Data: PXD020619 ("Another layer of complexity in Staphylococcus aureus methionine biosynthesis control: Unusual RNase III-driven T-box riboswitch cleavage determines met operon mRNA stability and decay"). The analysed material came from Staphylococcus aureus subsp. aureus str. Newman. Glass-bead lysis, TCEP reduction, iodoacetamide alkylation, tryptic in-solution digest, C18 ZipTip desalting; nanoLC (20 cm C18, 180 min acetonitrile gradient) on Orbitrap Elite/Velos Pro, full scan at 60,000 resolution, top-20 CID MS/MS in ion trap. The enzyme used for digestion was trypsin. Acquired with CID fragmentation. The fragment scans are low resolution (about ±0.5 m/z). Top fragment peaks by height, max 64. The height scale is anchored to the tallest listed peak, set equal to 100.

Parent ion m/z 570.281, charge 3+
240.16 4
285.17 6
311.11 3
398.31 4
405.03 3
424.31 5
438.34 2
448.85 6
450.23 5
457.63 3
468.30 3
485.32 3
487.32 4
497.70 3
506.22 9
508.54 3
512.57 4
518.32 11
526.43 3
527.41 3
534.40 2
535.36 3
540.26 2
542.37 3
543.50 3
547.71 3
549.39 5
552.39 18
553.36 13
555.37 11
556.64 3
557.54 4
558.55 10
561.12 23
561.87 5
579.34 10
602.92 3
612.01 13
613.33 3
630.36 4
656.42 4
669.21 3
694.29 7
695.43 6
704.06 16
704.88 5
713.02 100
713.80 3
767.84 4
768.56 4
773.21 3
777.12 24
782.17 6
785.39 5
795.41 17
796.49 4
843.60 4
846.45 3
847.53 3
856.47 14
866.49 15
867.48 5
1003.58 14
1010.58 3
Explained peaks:
  450.23 y3
  579.34 y4
  694.29 y5
  795.41 y6
  866.49 y7
  612.01 y10++
  713.02 y12++
  777.12 y13++
  518.32 y13+++
  487.32 b4
  843.60 b7
  630.36 b11++
  704.06 b12++ or y12-H2O++
  796.49 y6 isotope
  867.48 y7 isotope
Best hit: (+57.02)-VKSDNNKATDEFQR, probability 70%